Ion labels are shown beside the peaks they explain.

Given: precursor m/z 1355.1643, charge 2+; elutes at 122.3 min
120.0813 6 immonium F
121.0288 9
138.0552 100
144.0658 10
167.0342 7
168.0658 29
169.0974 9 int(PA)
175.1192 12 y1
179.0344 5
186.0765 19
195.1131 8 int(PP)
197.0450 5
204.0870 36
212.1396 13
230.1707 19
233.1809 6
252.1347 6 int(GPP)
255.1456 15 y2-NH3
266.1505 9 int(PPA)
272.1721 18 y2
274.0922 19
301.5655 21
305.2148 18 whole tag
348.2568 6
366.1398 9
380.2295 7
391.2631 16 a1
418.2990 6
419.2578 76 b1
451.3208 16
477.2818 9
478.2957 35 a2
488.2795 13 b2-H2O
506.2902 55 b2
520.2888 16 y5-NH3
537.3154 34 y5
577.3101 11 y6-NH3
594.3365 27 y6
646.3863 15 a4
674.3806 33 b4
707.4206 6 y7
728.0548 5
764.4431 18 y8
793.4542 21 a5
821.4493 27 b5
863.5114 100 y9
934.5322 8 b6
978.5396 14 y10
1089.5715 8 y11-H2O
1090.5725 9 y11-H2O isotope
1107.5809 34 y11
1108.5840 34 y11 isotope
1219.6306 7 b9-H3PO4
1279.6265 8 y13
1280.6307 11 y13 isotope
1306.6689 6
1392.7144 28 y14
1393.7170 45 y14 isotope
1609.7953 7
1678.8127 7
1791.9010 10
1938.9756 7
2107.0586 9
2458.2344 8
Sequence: [TMTpro]-NSPAFLS[Phospho]TDLGDEDVGLGPPAPR (confidence 0.60); else [TMTpro]-NSPAFLST[Phospho]DLGDEDVGLGPPAPR (confidence 0.35)
The fragments leave the site open.
Observed mass: 2708.314 Da

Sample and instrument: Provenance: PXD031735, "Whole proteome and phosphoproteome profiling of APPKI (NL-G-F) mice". Source organism: Mus musculus. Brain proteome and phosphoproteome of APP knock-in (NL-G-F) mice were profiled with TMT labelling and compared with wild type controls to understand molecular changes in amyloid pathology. The digesting enzyme was trypsin. Acquisition details: instrument Q Exactive HF, fragmentation HCD.